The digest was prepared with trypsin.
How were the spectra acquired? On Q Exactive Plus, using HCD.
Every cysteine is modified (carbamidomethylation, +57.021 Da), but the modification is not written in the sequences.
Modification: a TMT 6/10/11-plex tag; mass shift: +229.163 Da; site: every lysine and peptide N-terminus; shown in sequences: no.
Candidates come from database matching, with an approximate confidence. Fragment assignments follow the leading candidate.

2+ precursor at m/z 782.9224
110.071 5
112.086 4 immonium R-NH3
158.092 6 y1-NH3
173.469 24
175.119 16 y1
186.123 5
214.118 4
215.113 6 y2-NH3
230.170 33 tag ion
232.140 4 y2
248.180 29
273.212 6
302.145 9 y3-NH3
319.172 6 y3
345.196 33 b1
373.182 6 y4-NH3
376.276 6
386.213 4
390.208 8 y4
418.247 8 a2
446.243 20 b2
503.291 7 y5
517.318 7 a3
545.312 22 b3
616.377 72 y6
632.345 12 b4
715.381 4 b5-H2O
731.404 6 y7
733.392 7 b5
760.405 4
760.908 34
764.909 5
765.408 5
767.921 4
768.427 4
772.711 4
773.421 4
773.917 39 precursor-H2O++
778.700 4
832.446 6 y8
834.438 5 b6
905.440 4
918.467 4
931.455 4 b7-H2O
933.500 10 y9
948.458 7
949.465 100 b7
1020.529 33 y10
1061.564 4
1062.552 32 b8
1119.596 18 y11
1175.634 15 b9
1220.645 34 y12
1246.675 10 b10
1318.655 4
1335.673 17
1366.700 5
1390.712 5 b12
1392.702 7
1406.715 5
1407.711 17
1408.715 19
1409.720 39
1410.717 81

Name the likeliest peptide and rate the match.
DTVSTTDILASGR (prob. 99%)

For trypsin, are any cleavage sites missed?
No missed cleavages.